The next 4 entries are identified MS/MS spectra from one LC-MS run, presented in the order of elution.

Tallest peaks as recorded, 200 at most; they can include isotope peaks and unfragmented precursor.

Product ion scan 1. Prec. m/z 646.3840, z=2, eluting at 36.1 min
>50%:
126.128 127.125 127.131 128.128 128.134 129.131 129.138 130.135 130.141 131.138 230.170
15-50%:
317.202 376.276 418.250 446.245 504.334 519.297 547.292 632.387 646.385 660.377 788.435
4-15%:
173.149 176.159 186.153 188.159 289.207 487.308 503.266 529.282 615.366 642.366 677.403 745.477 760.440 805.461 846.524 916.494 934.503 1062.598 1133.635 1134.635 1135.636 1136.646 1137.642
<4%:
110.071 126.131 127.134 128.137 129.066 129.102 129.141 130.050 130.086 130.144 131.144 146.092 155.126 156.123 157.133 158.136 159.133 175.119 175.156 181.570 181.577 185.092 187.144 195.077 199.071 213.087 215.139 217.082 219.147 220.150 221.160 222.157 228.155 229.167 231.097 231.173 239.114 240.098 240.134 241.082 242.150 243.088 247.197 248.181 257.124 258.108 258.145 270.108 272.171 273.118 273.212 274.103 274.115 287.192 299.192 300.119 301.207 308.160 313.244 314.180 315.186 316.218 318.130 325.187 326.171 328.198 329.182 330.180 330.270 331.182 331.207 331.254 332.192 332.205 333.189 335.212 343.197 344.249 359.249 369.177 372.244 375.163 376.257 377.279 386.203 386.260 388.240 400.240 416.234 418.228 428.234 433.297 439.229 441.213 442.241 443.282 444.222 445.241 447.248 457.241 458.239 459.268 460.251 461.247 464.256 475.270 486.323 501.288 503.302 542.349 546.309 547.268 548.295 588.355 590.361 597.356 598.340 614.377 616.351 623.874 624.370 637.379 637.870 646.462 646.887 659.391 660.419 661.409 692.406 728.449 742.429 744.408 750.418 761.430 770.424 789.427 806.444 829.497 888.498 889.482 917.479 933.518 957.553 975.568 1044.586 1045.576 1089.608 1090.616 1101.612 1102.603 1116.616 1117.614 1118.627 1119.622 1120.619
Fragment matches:
m/z 230.170: intact tag
m/z 126.128: reporter ion
m/z 127.125: reporter ion
m/z 130.135: reporter ion
m/z 129.138: reporter ion
m/z 128.128: reporter ion
m/z 128.134: reporter ion
m/z 127.131: reporter ion
m/z 129.131: reporter ion
m/z 131.138: reporter ion
m/z 130.141: reporter ion
m/z 547.292: b3
m/z 446.245: b2
m/z 376.276: y1
m/z 660.377: b4
m/z 317.202: b1
m/z 788.435: b5
m/z 646.385: precursor^2+
m/z 632.387: y3
m/z 418.250: a2
m/z 519.297: a3
m/z 504.334: y2
m/z 289.207: a1
m/z 529.282: b3-18
m/z 760.440: a5
m/z 615.366: y3-17
m/z 745.477: y4
m/z 916.494: b6
m/z 846.524: y5
m/z 487.308: y2-17
m/z 642.366: b4-18
m/z 975.568: y6
m/z 888.498: a6
m/z 257.124: internal-QQ
m/z 187.144: internal-TL-28
m/z 428.234: b2-18
m/z 486.323: y2-18
m/z 213.087: internal-ET-18
m/z 770.424: b5-18
m/z 231.173: intact tag iso1
m/z 242.150: internal-LQ
m/z 129.141: reporter ion
m/z 127.134: reporter ion
m/z 637.379: precursor-18^2+
m/z 126.131: reporter ion
m/z 131.144: reporter ion
m/z 548.295: b3 iso1
m/z 215.139: internal-TL
m/z 377.279: y1 iso1
m/z 343.197: internal-TLQ
m/z 637.870: precursor-17^2+
m/z 646.887: precursor^2+ iso1
m/z 128.137: reporter ion
m/z 231.097: internal-ET
m/z 130.144: reporter ion
m/z 829.497: y5-17
m/z 359.249: y1-17
m/z 325.187: internal-TLQ-18
m/z 728.449: y4-17
m/z 957.553: y6-18
m/z 447.248: b2 iso1
Top hit: [TMT6plex]-SETLQQK[TMT6plex]
Match confidence: 0.99
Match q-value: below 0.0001
Precursor neutral mass: 1290.753 Da

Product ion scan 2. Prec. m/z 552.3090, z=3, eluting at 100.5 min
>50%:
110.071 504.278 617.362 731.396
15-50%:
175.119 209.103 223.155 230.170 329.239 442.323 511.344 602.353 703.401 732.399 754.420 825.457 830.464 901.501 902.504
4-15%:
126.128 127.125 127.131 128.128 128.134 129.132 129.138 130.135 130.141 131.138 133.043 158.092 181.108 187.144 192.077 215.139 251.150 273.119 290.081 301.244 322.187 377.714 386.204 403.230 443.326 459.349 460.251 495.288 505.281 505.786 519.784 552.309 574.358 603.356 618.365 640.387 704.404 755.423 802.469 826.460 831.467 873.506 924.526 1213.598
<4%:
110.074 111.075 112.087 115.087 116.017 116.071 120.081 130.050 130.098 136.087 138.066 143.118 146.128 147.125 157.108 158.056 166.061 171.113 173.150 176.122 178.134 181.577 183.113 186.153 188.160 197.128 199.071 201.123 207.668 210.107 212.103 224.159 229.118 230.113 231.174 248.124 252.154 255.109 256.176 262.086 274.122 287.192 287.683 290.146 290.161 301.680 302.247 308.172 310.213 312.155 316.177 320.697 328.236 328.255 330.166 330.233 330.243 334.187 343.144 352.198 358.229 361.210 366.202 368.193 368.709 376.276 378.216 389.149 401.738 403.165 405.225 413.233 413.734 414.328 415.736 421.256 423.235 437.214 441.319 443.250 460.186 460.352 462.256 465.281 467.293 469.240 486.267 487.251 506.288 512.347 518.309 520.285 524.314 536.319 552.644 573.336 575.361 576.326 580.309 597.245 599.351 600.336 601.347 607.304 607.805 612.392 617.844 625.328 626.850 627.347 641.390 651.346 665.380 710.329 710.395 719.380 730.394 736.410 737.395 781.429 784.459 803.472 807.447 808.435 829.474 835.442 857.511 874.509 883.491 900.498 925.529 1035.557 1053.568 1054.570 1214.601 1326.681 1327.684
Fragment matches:
m/z 731.396: b4
m/z 110.071: immonium H
m/z 617.362: y5
m/z 504.278: y4
m/z 175.119: y1
m/z 901.501: b6
m/z 442.323: b2
m/z 830.464: b5
m/z 602.353: b3
m/z 329.239: b1
m/z 754.420: y6
m/z 703.401: a4
m/z 825.457: y7
m/z 732.399: b4 iso1
m/z 223.155: internal-HI-28
m/z 209.103: internal-AH
m/z 230.170: intact tag
m/z 902.504: b6 iso1
m/z 377.714: y6^2+
m/z 831.467: b5 iso1
m/z 618.365: y5 iso1
m/z 273.119: y2-17
m/z 251.150: internal-HI
m/z 802.469: a5
m/z 301.244: a1
m/z 133.043: immonium C(cam)
m/z 505.281: y4 iso1
m/z 826.460: y7 iso1
m/z 755.423: y6 iso1
m/z 574.358: a3
m/z 552.309: precursor^3+
m/z 126.128: reporter ion
m/z 127.125: reporter ion
m/z 403.230: y3
m/z 158.092: y1-17
m/z 187.144: internal-IT-28
m/z 603.356: b3 iso1
m/z 519.784: b7^2+
m/z 290.081: internal-C[Carbamidomethyl]E
m/z 181.108: internal-AH-28
m/z 322.187: internal-AHI
m/z 704.404: a4 iso1
m/z 443.326: b2 iso1
m/z 386.204: y3-17
m/z 128.128: reporter ion
m/z 130.135: reporter ion
m/z 129.132: reporter ion
m/z 127.131: reporter ion
m/z 924.526: y8
m/z 215.139: internal-IT
m/z 129.138: reporter ion
m/z 873.506: a6
m/z 131.138: reporter ion
m/z 130.141: reporter ion
m/z 1213.598: y10
m/z 128.134: reporter ion
m/z 414.328: a2
m/z 487.251: y4-17
m/z 290.146: y2
m/z 378.216: y6^2+ iso1
m/z 803.472: a5 iso1
m/z 599.351: y5-18
m/z 1053.568: y9
m/z 308.172: internal-VAH
m/z 274.122: internal-IC[Carbamidomethyl]
m/z 552.644: precursor^3+ iso1
m/z 413.233: y7^2+
m/z 1214.601: y10 iso1
m/z 925.529: y8 iso1
m/z 330.166: internal-TLD
m/z 352.198: internal-HIT
m/z 520.285: b7^2+ iso1
m/z 403.165: internal-IC[Carbamidomethyl]E
m/z 737.395: y6-17
m/z 111.075: immonium H iso1
m/z 423.235: internal-AHIT
m/z 600.336: y5-17
m/z 617.844: b9-18^2+
m/z 176.122: y1 iso1
m/z 486.267: y4-18
m/z 229.118: internal-EV
m/z 389.149: internal-C[Carbamidomethyl]EV
m/z 197.128: internal-IT-18
m/z 1326.681: y11
m/z 330.243: b1 iso1
m/z 874.509: a6 iso1
m/z 112.087: immonium R-17
m/z 506.288: y4 iso2
m/z 736.410: y6-18
m/z 1054.570: y9 iso1
m/z 607.304: y10^2+
m/z 262.086: internal-C[Carbamidomethyl]E-28
m/z 224.159: internal-HI-28 iso1
m/z 143.118: internal-VA-28
m/z 808.435: y7-17
m/z 443.250: internal-ITLD
m/z 312.155: internal-TLD-18
m/z 252.154: internal-HI iso1
m/z 883.491: b6-18
m/z 575.361: a3 iso1
m/z 807.447: y7-18
m/z 201.123: internal-EV-28
m/z 368.709: y6-18^2+
m/z 157.108: y1-18
m/z 210.107: internal-AH iso1
m/z 465.281: internal-HITL
m/z 576.326: b8^2+
m/z 1327.684: y11 iso1
m/z 334.187: internal-HIT-18
m/z 171.113: internal-VA
m/z 626.850: b9^2+
m/z 1035.557: y9-18
m/z 231.174: intact tag iso1
m/z 413.734: y7^2+ iso1
m/z 460.186: internal-C[Carbamidomethyl]EVA
m/z 607.805: y10^2+ iso1
m/z 302.247: a1 iso1
m/z 421.256: internal-VAHI
m/z 437.214: internal-EVAH
Top hit: [TMT6plex]-VIC[Carbamidomethyl]EVAHITLDR
Match confidence: 0.99
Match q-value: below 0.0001
Precursor neutral mass: 1653.905 Da

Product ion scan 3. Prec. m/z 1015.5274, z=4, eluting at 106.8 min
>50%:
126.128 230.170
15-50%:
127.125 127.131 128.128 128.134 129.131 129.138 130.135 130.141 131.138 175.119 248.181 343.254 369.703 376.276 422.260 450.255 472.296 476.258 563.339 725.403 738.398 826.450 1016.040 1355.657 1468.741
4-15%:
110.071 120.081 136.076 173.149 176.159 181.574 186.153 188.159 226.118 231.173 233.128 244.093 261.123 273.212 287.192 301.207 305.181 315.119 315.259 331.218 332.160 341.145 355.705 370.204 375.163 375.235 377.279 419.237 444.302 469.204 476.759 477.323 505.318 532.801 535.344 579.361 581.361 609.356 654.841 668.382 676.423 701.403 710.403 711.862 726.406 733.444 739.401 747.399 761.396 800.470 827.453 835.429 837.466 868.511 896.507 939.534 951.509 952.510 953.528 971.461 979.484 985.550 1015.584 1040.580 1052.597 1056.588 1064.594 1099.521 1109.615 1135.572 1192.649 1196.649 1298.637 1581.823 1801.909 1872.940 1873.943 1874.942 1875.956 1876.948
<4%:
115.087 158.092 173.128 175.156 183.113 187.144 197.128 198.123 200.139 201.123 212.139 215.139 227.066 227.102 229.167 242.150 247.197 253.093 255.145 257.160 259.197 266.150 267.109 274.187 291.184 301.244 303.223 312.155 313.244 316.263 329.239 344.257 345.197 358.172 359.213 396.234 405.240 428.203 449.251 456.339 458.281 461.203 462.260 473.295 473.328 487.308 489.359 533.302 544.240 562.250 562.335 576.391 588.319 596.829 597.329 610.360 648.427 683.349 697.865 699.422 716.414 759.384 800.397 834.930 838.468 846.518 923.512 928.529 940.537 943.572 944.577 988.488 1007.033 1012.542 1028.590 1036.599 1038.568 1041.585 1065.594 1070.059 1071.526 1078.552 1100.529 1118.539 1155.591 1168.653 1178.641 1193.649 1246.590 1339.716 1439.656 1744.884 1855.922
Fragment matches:
m/z 230.170: intact tag
m/z 126.128: reporter ion
m/z 130.135: reporter ion
m/z 127.125: reporter ion
m/z 128.128: reporter ion
m/z 127.131: reporter ion
m/z 131.138: reporter ion
m/z 128.134: reporter ion
m/z 129.138: reporter ion
m/z 129.131: reporter ion
m/z 376.276: y1
m/z 130.141: reporter ion
m/z 476.258: b6^2+
m/z 343.254: b1
m/z 369.703: b4^2+
m/z 826.450: y5
m/z 472.296: b2
m/z 738.398: b4
m/z 725.403: y4
m/z 110.071: immonium H
m/z 609.356: b3
m/z 315.259: a1
m/z 951.509: b6
m/z 505.318: y2
m/z 136.076: immonium Y
m/z 341.145: internal-PQD
m/z 1040.580: y7
m/z 231.173: intact tag iso1
m/z 419.237: b5^2+
m/z 837.466: b5
m/z 476.759: b6^2+ iso1
m/z 668.382: y3
m/z 305.181: b3^2+
m/z 939.534: y6
m/z 120.081: immonium F
m/z 444.302: a2
m/z 1064.594: b7
m/z 377.279: y1 iso1
m/z 827.453: y5 iso1
m/z 1192.649: b8
m/z 370.204: b4^2+ iso1
m/z 952.510: b6 iso1
m/z 581.361: a3
m/z 469.204: internal-QPQD
m/z 532.801: b7^2+
m/z 710.403: a4
m/z 726.406: y4 iso1
m/z 739.401: b4 iso1
m/z 1041.585: y7 iso1
m/z 533.302: b7^2+ iso1
m/z 800.397: internal-PDK[TMT6plex]DD
m/z 588.319: b8-17^2+
m/z 940.537: y6 iso1
m/z 1078.552: b24^3+
m/z 1193.649: b8 iso1
m/z 316.263: a1 iso1
m/z 1065.594: b7 iso1
m/z 1036.599: a7
m/z 610.360: b3 iso1
m/z 1339.716: b9
m/z 344.257: b1 iso1
m/z 1155.591: b16^2+
m/z 487.308: y2-18
m/z 838.468: b5 iso1
m/z 923.512: a6
m/z 1012.542: b13^2+
m/z 473.295: b2 iso1
m/z 1070.059: b14^2+
m/z 596.829: b8^2+
Top hit: [TMT6plex]-LEHEVNIQFPDK[TMT6plex]DDGNQPQDQITITGYEK[TMT6plex]
Match confidence: 0.99
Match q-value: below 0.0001
Precursor neutral mass: 4058.080 Da

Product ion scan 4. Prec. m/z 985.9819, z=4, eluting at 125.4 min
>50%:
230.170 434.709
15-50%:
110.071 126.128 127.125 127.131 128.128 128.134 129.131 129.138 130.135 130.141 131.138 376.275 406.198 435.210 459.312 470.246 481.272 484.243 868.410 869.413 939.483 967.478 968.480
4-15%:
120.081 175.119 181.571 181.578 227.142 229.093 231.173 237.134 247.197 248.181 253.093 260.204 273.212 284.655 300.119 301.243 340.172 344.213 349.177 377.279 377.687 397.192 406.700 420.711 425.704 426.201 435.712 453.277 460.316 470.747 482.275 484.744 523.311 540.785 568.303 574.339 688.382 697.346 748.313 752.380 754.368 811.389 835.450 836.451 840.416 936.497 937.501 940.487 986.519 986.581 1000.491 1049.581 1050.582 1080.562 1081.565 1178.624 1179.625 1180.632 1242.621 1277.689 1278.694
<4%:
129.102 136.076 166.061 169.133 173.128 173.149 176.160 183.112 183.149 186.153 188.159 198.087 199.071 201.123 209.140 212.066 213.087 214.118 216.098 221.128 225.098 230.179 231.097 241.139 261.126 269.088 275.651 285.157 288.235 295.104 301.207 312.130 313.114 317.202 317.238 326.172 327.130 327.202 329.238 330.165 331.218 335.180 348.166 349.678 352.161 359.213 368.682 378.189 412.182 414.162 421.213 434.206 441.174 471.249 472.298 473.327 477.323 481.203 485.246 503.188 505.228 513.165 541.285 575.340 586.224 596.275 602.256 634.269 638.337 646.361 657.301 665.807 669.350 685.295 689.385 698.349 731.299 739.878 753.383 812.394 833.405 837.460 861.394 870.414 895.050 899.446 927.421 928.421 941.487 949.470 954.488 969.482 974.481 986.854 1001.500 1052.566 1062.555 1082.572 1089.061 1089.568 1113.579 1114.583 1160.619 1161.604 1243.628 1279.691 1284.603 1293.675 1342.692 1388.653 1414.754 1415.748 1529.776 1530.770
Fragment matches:
m/z 434.709: b7^2+
m/z 230.170: intact tag
m/z 435.210: b7^2+ iso1
m/z 868.410: b7
m/z 967.478: b8
m/z 127.125: reporter ion
m/z 126.128: reporter ion
m/z 127.131: reporter ion
m/z 484.243: b8^2+
m/z 130.135: reporter ion
m/z 376.275: y1
m/z 128.134: reporter ion
m/z 129.131: reporter ion
m/z 128.128: reporter ion
m/z 129.138: reporter ion
m/z 406.198: b6^2+
m/z 459.312: y2-64
m/z 131.138: reporter ion
m/z 130.141: reporter ion
m/z 481.272: b2
m/z 939.483: a8
m/z 968.480: b8 iso1
m/z 110.071: immonium H
m/z 869.413: b7 iso1
m/z 1080.562: b9
m/z 1178.624: y8-64
m/z 344.213: b1
m/z 1179.625: y8-64 iso1
m/z 936.497: y6-64
m/z 484.744: b8^2+ iso1
m/z 435.712: b7^2+ iso2
m/z 425.704: b7-18^2+
m/z 697.346: b4
m/z 349.177: b4^2+
m/z 406.700: b6^2+ iso1
m/z 1081.565: b9 iso1
m/z 377.687: b5^2+
m/z 835.450: y5-64
m/z 940.487: a8 iso1
m/z 284.655: b3^2+
m/z 568.303: b3
m/z 688.382: y4-64
m/z 811.389: b6
m/z 1277.689: y9-64
m/z 229.093: internal-NN
m/z 453.277: a2
m/z 1049.581: y7-64
m/z 574.339: y3-64
m/z 377.279: y1 iso1
m/z 540.785: b9^2+
m/z 231.173: intact tag iso1
m/z 120.081: immonium F
m/z 523.311: y2
m/z 937.501: y6-64 iso1
m/z 1242.621: y8
m/z 460.316: y2-64 iso1
m/z 340.172: b4-18^2+
m/z 1050.582: y7-64 iso1
m/z 1180.632: y8-64 iso2
m/z 253.093: internal-DH
m/z 836.451: y5-64 iso1
m/z 1278.694: y9-64 iso1
m/z 426.201: b7-18^2+ iso1
m/z 840.416: a7
m/z 482.275: b2 iso1
m/z 397.192: b6-18^2+
m/z 754.368: b5
m/z 752.380: y4
m/z 1000.491: y6
m/z 237.134: internal-HV
m/z 870.414: b7 iso2
m/z 1243.628: y8 iso1
m/z 698.349: b4 iso1
m/z 216.098: internal-NT
m/z 136.076: immonium Y
m/z 241.139: b2^2+
m/z 485.246: b8^2+ iso2
m/z 231.097: internal-TE
m/z 899.446: y5
m/z 201.123: internal-SI
m/z 275.651: b3-18^2+
m/z 368.682: b5-18^2+
m/z 378.189: b5^2+ iso1
m/z 941.487: a8 iso2
m/z 541.285: b9^2+ iso1
m/z 1052.566: a9
m/z 214.118: internal-VN
m/z 812.394: b6 iso1
m/z 689.385: y4-64 iso1
m/z 1414.754: y10-64
m/z 969.482: b8 iso2
m/z 1001.500: y6 iso1
m/z 503.188: internal-SYDH
m/z 753.383: y4 iso1
m/z 1113.579: y7
m/z 1082.572: b9 iso2
m/z 638.337: y3
m/z 209.140: internal-HV-28
m/z 213.087: internal-TE-18
m/z 285.157: b3^2+ iso1
m/z 225.098: internal-HS
m/z 173.128: internal-SI-28
m/z 1415.748: y10-64 iso1
m/z 575.340: y3-64 iso1
m/z 352.161: internal-DHV
m/z 330.165: internal-ESI
m/z 1529.776: y11-64
m/z 1062.555: b9-18
m/z 1114.583: y7 iso1
m/z 739.878: y10^2+
m/z 1530.770: y11-64 iso1
m/z 669.350: a4
m/z 949.470: b8-18
m/z 327.202: internal-IVN
m/z 183.112: internal-SI-18
m/z 261.126: internal-LM[Oxidation]
m/z 513.165: internal-M[Oxidation]SYD
m/z 1279.691: y9-64 iso2
m/z 198.087: internal-NT-18
m/z 1293.675: b11
m/z 481.203: internal-DHVE
m/z 349.678: b4^2+ iso1
m/z 837.460: y5-64 iso2
Top hit: [TMT6plex]-NHSEGGGVIVNNTESILM[Oxidation]SYDHVELTFNDM[Oxidation]K[TMT6plex]
Match confidence: 0.99
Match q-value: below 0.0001
Precursor neutral mass: 3939.898 Da

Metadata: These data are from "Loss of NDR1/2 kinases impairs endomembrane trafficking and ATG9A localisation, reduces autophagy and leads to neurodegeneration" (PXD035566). Sample origin: Mus musculus. Sample conditions: strain: C57BL/6J background; material: hippocampus; time: postnatal day 20; extract: total proteome (phospho-enrichment flow-through), high-pH reversed-phase fraction; tmt mix: 5 control and 5 Ndr1/2 double knockout hippocampi; fraction: high-pH fraction 4. Proteolysis was carried out with trypsin. Fragment spectra were generated by HCD and measured on Orbitrap Eclipse.